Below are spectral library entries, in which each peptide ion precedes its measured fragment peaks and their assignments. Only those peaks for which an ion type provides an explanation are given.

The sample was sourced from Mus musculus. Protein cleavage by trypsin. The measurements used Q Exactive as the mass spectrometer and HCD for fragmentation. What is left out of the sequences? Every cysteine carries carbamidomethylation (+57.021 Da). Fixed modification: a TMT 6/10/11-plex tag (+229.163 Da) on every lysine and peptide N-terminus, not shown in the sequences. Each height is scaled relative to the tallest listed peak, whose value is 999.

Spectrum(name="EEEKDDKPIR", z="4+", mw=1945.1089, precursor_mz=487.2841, peak_list=[(102.055,79,"Imm-E"),(112.087,79,"Imm-R-NH3"),(157.108,55,"y1-H2O"),(158.092,132,"y1-NH3"),(175.119,867,"y1"),(230.170,999,"tag ion"),(271.177,36,"y2-NH3"),(331.219,67,"a1"),(359.212,136,"b1"),(368.229,105,"y3-NH3"),(371.760,649,"y4(2+)"),(385.256,151,"y3"),(420.762,35,"y5-NH3(2+)"),(429.274,378,"y5(2+)"),(443.947,42,"y7(3+)"),(444.282,54,"y7(3+) iso1"),(460.261,38,"a2"),(483.033,41,"parent-NH3(4+)"),(521.294,203,"b7(3+)"),(521.628,330,"b7(3+) iso1"),(545.295,318,"b5(2+)"),(553.647,76,"b8(3+)"),(568.399,55,"internal-KPI"),(588.320,61,"internal-KDD"),(602.808,634,"b6(2+)"),(617.298,86,"b3"),(742.513,52,"y4")])
Confidence: 99%

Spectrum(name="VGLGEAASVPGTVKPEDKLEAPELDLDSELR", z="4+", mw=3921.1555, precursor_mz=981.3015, peak_list=[(141.103,40,"internal-AP-CO"),(155.082,28,"internal-PG"),(158.093,41,"y1-NH3"),(159.077,27,"internal-AS"),(169.098,77,"internal-AP"),(175.119,183,"y1"),(187.072,43,"internal-GE"),(227.103,36,"internal-PE"),(230.171,999,"tag ion"),(258.109,28,"internal-GEA"),(271.177,37,"y2-NH3"),(288.203,485,"y2"),(301.244,138,"a1"),(329.239,210,"b1"),(386.260,145,"b2"),(471.351,86,"a3"),(499.345,135,"b3"),(504.279,397,"y4"),(556.366,114,"b4"),(685.410,362,"b5"),(712.457,154,"internal-PGTVK"),(732.390,313,"y6"),(756.443,176,"b6"),(827.485,169,"b7"),(846.175,37,"b19(3+)"),(847.416,34,"y7"),(863.017,121,"b14(2+)"),(889.188,102,"b20(3+)"),(896.504,213,"b8-H2O"),(912.870,67,"b21(3+)"),(914.515,240,"b8"),(929.009,132,"y14(2+)"),(929.516,215,"y14(2+) iso1"),(985.593,32,"a9"),(995.573,170,"b9-H2O"),(1013.579,117,"b9"),(1064.274,39,"b25(3+)"),(1099.583,131,"y17(2+)"),(1140.310,40,"b27(3+)"),(1186.592,138,"y10"),(1257.630,81,"y11")])
Confidence: 99%

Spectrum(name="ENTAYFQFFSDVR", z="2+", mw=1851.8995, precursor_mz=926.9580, peak_list=[(101.072,43,"Imm-Q"),(112.087,21,"Imm-R-NH3"),(120.081,595,"Imm-F"),(136.076,98,"Imm-Y"),(157.109,18,"y1-H2O"),(158.092,98,"y1-NH3"),(175.119,413,"y1"),(230.171,643,"tag ion"),(235.108,14,"internal-AY"),(248.139,11,"internal-FQ-CO"),(257.161,96,"y2-NH3"),(267.149,37,"internal-FF-CO"),(274.188,999,"y2"),(276.135,48,"internal-FQ"),(283.144,36,"internal-YF-CO"),(295.144,11,"internal-FF"),(311.141,11,"internal-YF"),(331.218,200,"a1"),(359.213,163,"b1"),(423.205,11,"internal-FQF"),(439.198,12,"internal-YFQ"),(445.262,21,"a2"),(473.256,94,"b2"),(546.310,104,"a3"),(556.297,11,"b3-H2O"),(574.303,172,"b3"),(617.347,62,"a4"),(627.333,20,"b4-H2O"),(645.341,250,"b4"),(780.409,57,"a5"),(791.380,231,"b5-NH3"),(808.404,185,"b5"),(938.447,33,"b6-NH3"),(955.480,86,"b6"),(1045.513,12,"y8"),(1046.510,14,"y8 iso1"),(1083.530,76,"b7"),(1208.577,15,"y9"),(1279.619,16,"y10"),(1280.612,16,"y10 iso1"),(1494.698,14,"y12"),(1579.717,13,"b11")])
Confidence: 99%